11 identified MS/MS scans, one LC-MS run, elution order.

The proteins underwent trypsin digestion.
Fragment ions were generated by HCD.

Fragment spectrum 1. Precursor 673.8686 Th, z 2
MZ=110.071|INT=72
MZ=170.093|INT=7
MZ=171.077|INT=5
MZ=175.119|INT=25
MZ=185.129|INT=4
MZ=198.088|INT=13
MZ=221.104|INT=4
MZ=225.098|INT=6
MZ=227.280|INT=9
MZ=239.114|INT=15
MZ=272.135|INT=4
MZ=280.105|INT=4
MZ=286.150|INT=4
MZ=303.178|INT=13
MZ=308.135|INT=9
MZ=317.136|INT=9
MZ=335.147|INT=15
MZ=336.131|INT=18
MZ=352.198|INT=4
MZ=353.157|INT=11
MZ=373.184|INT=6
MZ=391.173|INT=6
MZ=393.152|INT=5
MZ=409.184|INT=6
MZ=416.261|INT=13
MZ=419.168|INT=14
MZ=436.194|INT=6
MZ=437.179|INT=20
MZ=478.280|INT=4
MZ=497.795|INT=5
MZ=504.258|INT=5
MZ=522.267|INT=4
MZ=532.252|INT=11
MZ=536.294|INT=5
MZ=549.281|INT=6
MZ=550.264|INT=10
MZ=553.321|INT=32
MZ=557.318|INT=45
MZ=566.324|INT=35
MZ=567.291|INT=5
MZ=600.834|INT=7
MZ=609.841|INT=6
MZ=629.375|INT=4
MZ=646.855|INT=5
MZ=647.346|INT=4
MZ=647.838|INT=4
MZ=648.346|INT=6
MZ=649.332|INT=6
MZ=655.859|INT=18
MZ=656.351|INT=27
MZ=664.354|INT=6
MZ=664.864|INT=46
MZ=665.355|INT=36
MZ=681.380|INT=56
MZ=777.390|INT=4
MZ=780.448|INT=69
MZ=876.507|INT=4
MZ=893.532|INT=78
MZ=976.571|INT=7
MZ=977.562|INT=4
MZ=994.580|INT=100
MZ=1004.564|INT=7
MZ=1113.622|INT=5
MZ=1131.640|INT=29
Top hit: QSHTLVQHIQR 99%
Mass error: +0.9 ppm; Intensity explained: 83%; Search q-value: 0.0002
Assignments:
H immonium 110.071
y1 175.119
b2-H2O 198.088
int(HT-H2O) 221.104
int(SH) 225.098
int(HT) 239.114
y2-NH3 286.150
y2 303.178
b3-H2O 335.147
b3-NH3 336.131
int(HTL) 352.198
b3 353.157
y3 416.261
b4-H2O 436.194
b4-NH3 437.179
int(LVQH) 478.280
y8++ 497.795
y4-NH3 536.294
b5-H2O 549.281
b5-NH3 550.264
y4 553.321
y9-H2O++ 557.318
y9++ 566.324
b5 567.291
y10-H2O++ 600.834
y10++ 609.841
b6-H2O 648.346
b6-NH3 649.332
y5-NH3 664.354
precursor-H2O++ 664.864
precursor-NH3++ 665.355
y5 681.380
b7-NH3 777.390
y6 780.448
y7-NH3 876.507
y7 893.532
y8-H2O 976.571
y8-NH3 977.562
y8 994.580
y9-H2O 1113.622
y9 1131.640

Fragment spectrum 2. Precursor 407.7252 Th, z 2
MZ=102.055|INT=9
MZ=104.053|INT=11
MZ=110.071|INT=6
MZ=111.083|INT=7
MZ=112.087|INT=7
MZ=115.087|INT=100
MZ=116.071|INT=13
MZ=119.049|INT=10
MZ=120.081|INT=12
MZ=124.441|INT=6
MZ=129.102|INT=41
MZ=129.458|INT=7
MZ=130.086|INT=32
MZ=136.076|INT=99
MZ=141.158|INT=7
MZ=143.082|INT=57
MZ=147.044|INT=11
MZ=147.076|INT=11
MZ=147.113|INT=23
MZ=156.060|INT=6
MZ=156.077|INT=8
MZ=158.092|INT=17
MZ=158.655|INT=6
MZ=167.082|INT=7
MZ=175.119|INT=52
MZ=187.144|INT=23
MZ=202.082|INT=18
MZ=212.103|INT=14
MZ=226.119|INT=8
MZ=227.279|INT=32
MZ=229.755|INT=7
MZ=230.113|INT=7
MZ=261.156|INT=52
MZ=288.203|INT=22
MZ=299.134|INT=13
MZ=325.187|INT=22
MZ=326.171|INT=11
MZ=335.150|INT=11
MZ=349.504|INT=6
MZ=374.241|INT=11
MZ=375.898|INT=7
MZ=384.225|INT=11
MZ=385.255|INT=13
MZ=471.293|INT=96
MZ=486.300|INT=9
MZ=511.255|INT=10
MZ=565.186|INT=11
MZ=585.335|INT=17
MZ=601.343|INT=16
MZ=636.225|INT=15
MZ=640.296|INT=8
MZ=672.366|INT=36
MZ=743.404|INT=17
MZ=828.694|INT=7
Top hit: AASNPLNK 99%
Mass error: +1.7 ppm; Intensity explained: 51%; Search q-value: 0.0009
Assignments:
a2 115.087
y1-H2O 129.102
y1-NH3 130.086
b2 143.082
y1 147.113
int(SN) 202.082
b3-H2O 212.103
b3 230.113
y2 261.156
int(SNP) 299.134
int(NPL) 325.187
y3 374.241
y4 471.293
y5 585.335
y6 672.366
y7 743.404

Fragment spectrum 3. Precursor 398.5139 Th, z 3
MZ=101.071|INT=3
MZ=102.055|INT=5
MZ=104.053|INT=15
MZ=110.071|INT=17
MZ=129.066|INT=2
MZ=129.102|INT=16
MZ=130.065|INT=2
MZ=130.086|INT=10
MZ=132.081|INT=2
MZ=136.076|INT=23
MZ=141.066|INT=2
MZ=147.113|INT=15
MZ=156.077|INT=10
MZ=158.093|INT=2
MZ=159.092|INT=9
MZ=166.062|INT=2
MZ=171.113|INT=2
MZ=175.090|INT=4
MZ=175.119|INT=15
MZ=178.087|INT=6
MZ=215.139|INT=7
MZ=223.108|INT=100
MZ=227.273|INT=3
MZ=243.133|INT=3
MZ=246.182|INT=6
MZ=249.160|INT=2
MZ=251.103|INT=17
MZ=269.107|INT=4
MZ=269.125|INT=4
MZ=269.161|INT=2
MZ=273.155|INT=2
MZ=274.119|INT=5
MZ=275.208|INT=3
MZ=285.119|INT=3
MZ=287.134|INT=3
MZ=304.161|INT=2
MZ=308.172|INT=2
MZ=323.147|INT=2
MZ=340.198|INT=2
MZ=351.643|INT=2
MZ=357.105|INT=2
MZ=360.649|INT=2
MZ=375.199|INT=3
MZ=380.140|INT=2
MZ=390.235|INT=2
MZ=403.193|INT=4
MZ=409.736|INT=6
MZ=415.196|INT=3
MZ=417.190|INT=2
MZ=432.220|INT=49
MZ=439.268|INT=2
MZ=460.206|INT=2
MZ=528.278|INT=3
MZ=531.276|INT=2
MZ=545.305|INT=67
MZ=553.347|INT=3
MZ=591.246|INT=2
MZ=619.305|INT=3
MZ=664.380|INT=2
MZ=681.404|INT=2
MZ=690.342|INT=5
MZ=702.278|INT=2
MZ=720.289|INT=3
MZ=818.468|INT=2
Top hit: MADWANDDKK 85%
Mass error: +1.3 ppm; Intensity explained: 16%; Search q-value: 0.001
Assignments:
M immonium 104.053
y1-H2O 129.102
y1-NH3 130.086
y1 147.113
W immonium 159.092
a2 175.090
y2 275.208
y3 390.235
y5 619.305
y6 690.342

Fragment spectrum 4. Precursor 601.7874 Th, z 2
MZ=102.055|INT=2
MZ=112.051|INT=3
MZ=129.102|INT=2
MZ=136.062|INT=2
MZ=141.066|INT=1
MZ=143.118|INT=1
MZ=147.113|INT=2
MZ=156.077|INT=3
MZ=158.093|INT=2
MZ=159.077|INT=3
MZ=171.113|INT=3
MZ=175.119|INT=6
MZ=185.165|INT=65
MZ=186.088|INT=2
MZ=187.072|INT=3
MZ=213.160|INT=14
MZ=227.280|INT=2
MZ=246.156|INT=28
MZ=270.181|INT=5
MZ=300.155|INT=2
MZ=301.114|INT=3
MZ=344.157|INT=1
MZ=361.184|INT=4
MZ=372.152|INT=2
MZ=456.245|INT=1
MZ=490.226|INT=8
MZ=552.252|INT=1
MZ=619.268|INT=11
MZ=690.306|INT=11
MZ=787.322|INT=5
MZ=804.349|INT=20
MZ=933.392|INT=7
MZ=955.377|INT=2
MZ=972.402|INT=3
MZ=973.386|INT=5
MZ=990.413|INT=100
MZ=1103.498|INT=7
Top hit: VIGENAEEDAR 99%
Mass error: +2.3 ppm; Intensity explained: 94%; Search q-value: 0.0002
Assignments:
E immonium 102.055
int(IG-CO) 143.118
y1-NH3 158.093
int(GE-CO) 159.077
int(IG) 171.113
y1 175.119
a2 185.165
int(NA) 186.088
int(GE) 187.072
b2 213.160
y2 246.156
b3 270.181
int(IGE) 300.155
int(GEN) 301.114
y3-NH3 344.157
y3 361.184
int(GENA) 372.152
y4 490.226
y10++ 552.252
y5 619.268
y6 690.306
y7-NH3 787.322
y7 804.349
y8 933.392
y9-H2O 972.402
y9-NH3 973.386
y9 990.413
y10 1103.498

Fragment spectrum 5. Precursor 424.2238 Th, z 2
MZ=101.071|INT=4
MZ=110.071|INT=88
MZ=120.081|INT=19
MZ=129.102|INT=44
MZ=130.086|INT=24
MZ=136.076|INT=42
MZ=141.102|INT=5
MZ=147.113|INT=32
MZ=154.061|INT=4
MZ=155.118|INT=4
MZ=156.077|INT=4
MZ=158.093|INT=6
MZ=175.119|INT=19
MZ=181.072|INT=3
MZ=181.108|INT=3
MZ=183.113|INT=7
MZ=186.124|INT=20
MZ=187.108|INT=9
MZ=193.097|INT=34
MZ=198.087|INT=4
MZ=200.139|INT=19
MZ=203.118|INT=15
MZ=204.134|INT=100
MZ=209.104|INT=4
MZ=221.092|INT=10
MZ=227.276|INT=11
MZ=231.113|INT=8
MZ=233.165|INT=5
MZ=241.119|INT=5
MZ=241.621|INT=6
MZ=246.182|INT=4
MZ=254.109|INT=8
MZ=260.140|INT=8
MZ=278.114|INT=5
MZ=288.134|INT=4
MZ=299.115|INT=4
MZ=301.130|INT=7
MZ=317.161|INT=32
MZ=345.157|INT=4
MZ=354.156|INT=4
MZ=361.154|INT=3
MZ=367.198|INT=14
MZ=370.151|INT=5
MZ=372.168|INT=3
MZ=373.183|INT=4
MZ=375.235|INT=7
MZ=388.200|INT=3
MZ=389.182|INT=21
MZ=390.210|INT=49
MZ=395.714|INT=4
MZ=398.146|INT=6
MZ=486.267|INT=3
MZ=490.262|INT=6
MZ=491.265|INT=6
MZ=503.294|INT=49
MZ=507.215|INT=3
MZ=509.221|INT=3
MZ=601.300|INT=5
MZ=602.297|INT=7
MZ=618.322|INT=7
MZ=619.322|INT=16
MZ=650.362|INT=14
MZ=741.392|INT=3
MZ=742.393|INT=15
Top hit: GGT(-h2o)FLGSAR 90%
Mass error: -2.1 ppm; Intensity explained: 24%; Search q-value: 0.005
Assignments:
F immonium 120.081
y1-NH3 158.093
y1 175.119
b3 198.087
int(GT(-h2o)F) 288.134
a4 317.161
b4 345.157
y4-NH3 373.183
y4 390.210
y8++ 395.714
y5-NH3 486.267
y5 503.294
b7 602.297
y6 650.362

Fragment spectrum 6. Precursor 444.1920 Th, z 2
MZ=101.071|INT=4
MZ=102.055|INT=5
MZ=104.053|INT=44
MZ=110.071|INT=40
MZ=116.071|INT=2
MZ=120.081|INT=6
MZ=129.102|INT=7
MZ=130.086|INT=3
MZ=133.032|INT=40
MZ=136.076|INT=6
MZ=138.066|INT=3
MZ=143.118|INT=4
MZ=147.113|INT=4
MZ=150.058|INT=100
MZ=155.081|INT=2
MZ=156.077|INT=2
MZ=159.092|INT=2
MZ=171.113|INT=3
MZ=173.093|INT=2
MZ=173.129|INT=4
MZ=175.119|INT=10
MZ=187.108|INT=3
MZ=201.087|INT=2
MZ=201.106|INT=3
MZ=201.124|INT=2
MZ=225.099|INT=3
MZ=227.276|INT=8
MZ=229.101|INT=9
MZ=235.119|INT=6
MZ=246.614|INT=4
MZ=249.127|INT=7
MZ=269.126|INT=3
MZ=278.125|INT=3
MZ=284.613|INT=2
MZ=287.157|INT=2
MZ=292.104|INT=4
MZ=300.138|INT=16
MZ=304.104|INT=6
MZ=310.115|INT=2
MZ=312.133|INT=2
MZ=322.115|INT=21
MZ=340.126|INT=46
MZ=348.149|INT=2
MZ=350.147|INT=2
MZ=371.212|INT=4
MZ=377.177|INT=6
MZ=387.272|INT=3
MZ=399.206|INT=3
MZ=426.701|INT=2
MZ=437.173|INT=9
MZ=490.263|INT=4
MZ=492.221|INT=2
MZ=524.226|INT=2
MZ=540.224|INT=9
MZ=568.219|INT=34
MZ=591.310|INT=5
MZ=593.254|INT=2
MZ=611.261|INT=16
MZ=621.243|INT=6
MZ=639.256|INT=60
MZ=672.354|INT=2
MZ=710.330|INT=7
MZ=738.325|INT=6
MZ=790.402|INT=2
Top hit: DSHPMAVM 95%
Mass error: +2.0 ppm; Intensity explained: 70%; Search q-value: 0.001
Assignments:
M immonium 104.053
H immonium 110.071
int(AV-CO) 143.118
y1 150.058
int(AV) 171.113
int(PM-CO) 201.106
int(SH) 225.099
int(PM) 229.101
int(HP) 235.119
y2 249.127
b5++ 284.613
int(PMA) 300.138
a3 312.133
b3-H2O 322.115
b3 340.126
int(PMAV) 399.206
a5 540.224
b5 568.219
a6 611.261
b6-H2O 621.243
b6 639.256
a7 710.330
b7 738.325

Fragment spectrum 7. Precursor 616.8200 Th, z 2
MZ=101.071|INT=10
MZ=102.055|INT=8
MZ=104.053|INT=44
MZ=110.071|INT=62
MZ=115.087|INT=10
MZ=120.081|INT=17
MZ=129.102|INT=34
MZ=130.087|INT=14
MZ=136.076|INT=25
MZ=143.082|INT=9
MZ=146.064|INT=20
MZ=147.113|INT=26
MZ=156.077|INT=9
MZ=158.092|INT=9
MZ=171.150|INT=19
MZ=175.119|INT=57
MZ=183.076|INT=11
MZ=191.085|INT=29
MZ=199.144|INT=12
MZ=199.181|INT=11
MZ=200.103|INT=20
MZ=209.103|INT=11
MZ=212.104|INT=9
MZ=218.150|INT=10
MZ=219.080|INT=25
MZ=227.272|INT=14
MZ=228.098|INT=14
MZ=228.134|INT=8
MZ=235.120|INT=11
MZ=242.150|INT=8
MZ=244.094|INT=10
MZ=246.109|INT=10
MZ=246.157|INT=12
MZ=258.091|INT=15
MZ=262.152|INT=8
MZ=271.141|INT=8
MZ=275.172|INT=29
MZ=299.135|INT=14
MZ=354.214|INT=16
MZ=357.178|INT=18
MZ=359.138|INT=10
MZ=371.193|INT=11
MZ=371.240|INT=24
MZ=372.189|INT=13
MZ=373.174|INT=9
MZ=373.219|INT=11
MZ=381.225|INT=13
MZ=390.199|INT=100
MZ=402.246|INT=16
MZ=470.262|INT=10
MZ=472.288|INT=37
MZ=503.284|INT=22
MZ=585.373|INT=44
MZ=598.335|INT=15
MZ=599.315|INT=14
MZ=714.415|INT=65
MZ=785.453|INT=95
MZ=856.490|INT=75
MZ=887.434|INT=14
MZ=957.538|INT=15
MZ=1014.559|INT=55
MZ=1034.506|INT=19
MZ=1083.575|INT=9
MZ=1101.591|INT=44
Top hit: MSGTAAEITPVR 99%
Mass error: +1.9 ppm; Intensity explained: 51%; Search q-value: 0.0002
Assignments:
E immonium 102.055
M immonium 104.053
int(AA-CO) 115.087
int(AA) 143.082
y1-NH3 158.092
y1 175.119
a2 191.085
b2 219.080
int(SGT-H2O) 228.098
int(SGT) 246.109
b3-H2O 258.091
y3-NH3 354.214
b4-H2O 359.138
y3 371.240
int(TAAE) 373.174
y9-H2O++ 470.262
y4 472.288
y5 585.373
y6 714.415
y7 785.453
y8 856.490
y9 957.538
y10 1014.559
y11-H2O 1083.575
y11 1101.591

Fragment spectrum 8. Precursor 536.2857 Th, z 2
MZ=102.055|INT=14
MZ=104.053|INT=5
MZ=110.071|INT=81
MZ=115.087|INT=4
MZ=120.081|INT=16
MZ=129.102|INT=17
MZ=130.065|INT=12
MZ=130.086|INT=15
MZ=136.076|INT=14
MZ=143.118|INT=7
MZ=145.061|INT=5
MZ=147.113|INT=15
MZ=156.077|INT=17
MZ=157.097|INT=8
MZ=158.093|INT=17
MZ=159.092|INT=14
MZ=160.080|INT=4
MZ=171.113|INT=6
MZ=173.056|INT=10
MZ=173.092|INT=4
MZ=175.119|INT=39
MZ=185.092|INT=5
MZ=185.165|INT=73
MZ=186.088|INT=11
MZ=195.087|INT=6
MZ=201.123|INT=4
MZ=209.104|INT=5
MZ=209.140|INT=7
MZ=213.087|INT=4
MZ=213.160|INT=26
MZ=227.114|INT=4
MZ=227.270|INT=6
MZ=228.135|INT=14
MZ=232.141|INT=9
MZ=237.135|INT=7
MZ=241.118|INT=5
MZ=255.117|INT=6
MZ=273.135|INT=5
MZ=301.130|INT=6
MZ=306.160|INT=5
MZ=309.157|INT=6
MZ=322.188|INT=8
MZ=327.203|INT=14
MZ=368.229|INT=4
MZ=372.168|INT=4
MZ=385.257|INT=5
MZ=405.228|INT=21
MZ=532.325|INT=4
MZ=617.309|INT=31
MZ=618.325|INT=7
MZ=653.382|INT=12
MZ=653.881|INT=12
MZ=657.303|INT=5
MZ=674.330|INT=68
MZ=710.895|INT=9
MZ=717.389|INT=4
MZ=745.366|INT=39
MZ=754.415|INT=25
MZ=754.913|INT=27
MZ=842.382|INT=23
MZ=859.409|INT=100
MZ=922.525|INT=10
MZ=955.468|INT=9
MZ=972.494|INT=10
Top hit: VLNAGPDVMR 99%
Mass error: +2.4 ppm; Intensity explained: 53%; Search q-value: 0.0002
Assignments:
M immonium 104.053
y1-NH3 158.093
y1 175.119
int(PD-CO) 185.092
a2 185.165
int(NA) 186.088
int(PD) 213.087
b2 213.160
int(LN) 228.135
y2 306.160
y5++ 309.157
b3 327.203
y3 405.228
y5 617.309
y6-NH3 657.303
y6 674.330
y7 745.366
y8-NH3 842.382
y8 859.409
y9-NH3 955.468
y9 972.494

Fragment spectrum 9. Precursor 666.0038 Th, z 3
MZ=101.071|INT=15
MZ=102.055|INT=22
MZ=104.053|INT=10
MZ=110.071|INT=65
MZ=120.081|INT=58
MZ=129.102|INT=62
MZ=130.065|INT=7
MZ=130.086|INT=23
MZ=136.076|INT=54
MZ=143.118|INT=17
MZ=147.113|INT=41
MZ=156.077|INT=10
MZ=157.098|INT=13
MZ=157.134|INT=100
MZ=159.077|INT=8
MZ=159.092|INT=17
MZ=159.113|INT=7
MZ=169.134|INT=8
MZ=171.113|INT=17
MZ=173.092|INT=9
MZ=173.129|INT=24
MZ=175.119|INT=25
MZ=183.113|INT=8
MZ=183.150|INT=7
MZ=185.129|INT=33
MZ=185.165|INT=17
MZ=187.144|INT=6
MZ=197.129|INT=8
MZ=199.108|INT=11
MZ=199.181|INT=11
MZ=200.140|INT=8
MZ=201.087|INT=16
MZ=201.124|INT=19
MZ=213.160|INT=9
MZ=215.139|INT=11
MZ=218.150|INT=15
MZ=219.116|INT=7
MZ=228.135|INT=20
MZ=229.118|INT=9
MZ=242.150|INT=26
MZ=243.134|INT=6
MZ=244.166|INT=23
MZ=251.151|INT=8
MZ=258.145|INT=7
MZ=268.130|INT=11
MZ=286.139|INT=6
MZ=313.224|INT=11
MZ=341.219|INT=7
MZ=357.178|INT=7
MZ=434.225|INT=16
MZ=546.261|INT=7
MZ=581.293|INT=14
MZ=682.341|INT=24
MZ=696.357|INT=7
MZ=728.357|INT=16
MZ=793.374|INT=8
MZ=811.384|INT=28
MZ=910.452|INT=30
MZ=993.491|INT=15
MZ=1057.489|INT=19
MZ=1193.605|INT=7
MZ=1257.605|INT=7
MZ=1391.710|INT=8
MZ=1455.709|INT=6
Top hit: AIGVAEPTSIM(ox)VETFGTEK 99%
Mass error: +1.3 ppm; Intensity explained: 70%; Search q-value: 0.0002
Assignments:
E immonium 102.055
M immonium 104.053
F immonium 120.081
y1-H2O 129.102
y1-NH3 130.086
int(IG-CO) 143.118
y1 147.113
int(GV) 157.098
a2 157.134
int(GT) 159.077
int(IG) 171.113
int(AE-CO) 173.092
int(SI-CO) 173.129
int(SI-H2O) 183.113
b2 185.129
int(PT) 199.108
int(AE) 201.087
int(SI) 201.124
int(GVA) 228.135
int(VE) 229.118
b3 242.150
y2-H2O 258.145
int(PTS-H2O) 268.130
int(PTS) 286.139
a4 313.224
b4 341.219
int(GVAE) 357.178
y4 434.225
int(PTSIM(ox)) 546.261
y5 581.293
y6 682.341
y13-CH4SO++ 696.357
y13++ 728.357
y7-H2O 793.374
y7 811.384
y8 910.452
y9-CH4SO 993.491
y9 1057.489
y11-CH4SO 1193.605
y11 1257.605
y13-CH4SO 1391.710
y13 1455.709

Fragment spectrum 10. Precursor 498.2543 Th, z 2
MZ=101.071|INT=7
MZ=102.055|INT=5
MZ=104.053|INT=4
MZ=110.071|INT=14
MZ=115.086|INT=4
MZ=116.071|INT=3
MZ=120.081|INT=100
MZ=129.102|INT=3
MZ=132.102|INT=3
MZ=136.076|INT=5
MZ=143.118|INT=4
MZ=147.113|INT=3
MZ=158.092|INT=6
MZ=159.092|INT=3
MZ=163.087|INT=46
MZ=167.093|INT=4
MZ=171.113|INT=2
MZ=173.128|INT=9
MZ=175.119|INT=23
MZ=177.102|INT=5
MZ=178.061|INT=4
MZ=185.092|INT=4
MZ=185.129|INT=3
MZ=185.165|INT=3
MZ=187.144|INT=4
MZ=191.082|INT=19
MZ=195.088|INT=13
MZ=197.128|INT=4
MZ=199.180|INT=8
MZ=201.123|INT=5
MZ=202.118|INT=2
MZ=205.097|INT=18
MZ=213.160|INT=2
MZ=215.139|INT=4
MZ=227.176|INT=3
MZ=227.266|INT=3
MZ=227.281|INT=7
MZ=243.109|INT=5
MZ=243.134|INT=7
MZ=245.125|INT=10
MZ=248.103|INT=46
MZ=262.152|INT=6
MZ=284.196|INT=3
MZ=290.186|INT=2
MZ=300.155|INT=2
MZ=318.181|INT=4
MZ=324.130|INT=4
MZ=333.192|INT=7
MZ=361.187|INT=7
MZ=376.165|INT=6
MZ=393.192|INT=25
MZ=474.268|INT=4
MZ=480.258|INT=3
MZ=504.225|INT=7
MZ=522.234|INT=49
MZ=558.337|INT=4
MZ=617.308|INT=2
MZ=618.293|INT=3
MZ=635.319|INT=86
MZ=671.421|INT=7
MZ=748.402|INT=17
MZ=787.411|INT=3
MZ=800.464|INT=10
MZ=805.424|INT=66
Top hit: (carb)-FGLLEMSR 90%
Mass error: +3.5 ppm; Intensity explained: 76%; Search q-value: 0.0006
Assignments:
E immonium 102.055
M immonium 104.053
F immonium 120.081
int(GL-CO) 143.118
y1-NH3 158.092
a1 163.087
int(GL) 171.113
y1 175.119
b1 191.082
int(LL-CO) 199.180
int(LE-CO) 215.139
int(LL) 227.176
int(LE) 243.134
y2-NH3 245.125
b2 248.103
y2 262.152
int(GLL) 284.196
a3 333.192
b3 361.187
y3-NH3 376.165
y3 393.192
b4 474.268
y4-H2O 504.225
y4 522.234
y5-H2O 617.308
y5-NH3 618.293
y5 635.319
y6 748.402
y7-H2O 787.411
y7 805.424

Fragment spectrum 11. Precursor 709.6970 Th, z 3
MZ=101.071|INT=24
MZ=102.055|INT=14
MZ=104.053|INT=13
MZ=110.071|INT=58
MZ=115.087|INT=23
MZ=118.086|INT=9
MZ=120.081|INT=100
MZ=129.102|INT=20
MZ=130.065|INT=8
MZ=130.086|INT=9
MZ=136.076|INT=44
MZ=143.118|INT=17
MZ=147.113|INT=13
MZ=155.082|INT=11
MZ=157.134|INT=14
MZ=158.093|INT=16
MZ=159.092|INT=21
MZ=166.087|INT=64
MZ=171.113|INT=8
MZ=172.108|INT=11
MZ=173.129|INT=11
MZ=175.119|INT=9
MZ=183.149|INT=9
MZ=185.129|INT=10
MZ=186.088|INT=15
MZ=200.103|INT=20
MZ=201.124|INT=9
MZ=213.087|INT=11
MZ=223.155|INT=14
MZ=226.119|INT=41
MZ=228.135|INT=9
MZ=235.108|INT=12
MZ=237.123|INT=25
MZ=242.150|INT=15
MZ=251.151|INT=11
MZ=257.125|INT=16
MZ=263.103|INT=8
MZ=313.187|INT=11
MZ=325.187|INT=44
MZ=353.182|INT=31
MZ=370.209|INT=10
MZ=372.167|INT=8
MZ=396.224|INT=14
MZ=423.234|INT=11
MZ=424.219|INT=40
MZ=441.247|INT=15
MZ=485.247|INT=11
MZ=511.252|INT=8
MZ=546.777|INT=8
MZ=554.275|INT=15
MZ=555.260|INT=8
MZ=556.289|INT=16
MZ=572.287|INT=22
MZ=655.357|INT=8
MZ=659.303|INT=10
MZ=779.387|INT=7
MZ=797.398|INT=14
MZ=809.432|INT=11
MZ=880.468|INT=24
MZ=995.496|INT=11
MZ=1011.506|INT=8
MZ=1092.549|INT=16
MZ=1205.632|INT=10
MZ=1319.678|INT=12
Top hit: QAGIAMPQVAIYHAPDINAF 90%
Mass error: +3.4 ppm; Intensity explained: 70%; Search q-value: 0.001
Assignments:
a1 101.071
M immonium 104.053
H immonium 110.071
F immonium 120.081
Y immonium 136.076
int(GI-CO) 143.118
int(IA-CO) 157.134
int(NA-CO) 158.093
y1 166.087
int(GI) 171.113
a2 172.108
int(IA) 185.129
int(NA) 186.088
b2 200.103
int(PD) 213.087
int(PQ) 226.119
int(QV) 228.135
y2 237.123
int(AGI) 242.150
b3 257.125
int(AGIA) 313.187
int(PQV) 325.187
b4-NH3 353.182
b4 370.209
int(YHA) 372.167
int(PQVA) 396.224
b5-H2O 423.234
b5-NH3 424.219
b5 441.247
int(PDINA) 511.252
b6-H2O 554.275
b6-NH3 555.260
b6 572.287
y6-NH3 659.303
b8-H2O 779.387
b8 797.398